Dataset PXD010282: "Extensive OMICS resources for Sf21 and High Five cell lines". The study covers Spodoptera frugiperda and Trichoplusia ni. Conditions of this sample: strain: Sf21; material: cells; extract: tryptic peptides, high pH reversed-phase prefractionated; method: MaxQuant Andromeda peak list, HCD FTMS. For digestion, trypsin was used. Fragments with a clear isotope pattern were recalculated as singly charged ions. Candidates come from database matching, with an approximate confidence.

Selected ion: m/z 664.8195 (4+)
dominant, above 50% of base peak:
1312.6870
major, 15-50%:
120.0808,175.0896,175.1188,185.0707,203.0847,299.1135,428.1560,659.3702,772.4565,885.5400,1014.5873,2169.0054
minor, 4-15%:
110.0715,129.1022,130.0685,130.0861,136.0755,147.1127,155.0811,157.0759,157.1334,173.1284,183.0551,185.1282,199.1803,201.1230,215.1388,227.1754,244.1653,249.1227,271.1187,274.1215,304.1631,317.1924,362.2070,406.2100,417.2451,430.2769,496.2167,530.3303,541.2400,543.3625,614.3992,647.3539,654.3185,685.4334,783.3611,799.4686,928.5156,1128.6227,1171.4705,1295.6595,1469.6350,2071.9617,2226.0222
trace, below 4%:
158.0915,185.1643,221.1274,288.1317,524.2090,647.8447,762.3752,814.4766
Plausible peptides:
  MAALTPGFTGADIANVC[Carbamidomethyl]NEAALIAAR + a calcium ion in place of two protons (+37.947 Da) (site open) | probable, 90%
Peak annotations:
175.1188 y1
317.1924 y3
430.2769 y4
543.3625 y5
614.3992 y6
685.4334 y7
814.4766 y8
928.5156 y9
2071.9617 y20
2169.0054 y21
203.0847 b2
274.1215 b3
1171.4705 b12
1469.6350 b15
158.0915 y1-NH3
175.0896 a2
120.0808 imm(F)